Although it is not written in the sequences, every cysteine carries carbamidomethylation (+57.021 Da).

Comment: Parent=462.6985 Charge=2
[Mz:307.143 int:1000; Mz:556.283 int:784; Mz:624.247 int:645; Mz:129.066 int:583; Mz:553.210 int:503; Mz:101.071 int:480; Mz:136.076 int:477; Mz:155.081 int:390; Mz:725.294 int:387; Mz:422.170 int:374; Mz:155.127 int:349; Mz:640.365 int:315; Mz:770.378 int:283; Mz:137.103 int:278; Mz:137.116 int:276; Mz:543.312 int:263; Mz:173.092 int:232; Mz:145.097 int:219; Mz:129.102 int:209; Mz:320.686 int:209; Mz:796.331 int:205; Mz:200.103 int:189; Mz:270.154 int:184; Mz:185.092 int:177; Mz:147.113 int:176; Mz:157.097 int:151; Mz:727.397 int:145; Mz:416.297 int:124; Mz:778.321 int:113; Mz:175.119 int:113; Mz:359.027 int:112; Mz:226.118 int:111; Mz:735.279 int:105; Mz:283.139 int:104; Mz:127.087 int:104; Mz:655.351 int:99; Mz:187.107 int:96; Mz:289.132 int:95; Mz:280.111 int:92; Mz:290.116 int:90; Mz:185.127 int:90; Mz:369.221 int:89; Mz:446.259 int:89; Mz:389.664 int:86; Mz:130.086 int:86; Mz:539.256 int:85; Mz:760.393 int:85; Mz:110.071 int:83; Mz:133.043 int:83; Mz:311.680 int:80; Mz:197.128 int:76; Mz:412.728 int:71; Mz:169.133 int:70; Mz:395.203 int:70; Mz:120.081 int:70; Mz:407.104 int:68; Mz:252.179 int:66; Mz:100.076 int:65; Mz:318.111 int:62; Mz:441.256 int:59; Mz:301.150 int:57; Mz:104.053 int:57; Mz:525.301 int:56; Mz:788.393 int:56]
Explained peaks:
147.113 → y1 +K
307.143 → y2 +C
422.170 → y3 +D
553.210 → y4 +M
624.247 → y5 +A
725.294 → y6 +T
796.331 → y7 +A
129.066 → b2 +GA
200.103 → b3 +A
301.150 → b4 +T
129.102 → y1-H2O
130.086 → y1-NH3
289.132 → y2-H2O
290.116 → y2-NH3
778.321 → y7-H2O
389.664 → y7-H2O++
283.139 → b4-H2O
101.071 → a2
145.097 → int. AT-CO
155.081 → int. AT-H2O
173.092 → int. AT
318.111 → int. AMD
407.104 → int. MDC
104.053 → imm. M
133.043 → imm. C(cam)
Top hit: GAATAMDCK (prob. 99%)
Cleavages seen: 7 of 8; Protein: Chromatin assembly factor 1 subunit A (CHAF1A, Q13111); Position in protein: 14-22; Organism: Homo sapiens

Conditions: Biological source: Homo sapiens. Conditions of this sample: strain: HEK293; material: cells; extract: total proteome; method: SILAC labelling; fraction: 07. The sample was digested using trypsin. Acquired with HCD fragmentation.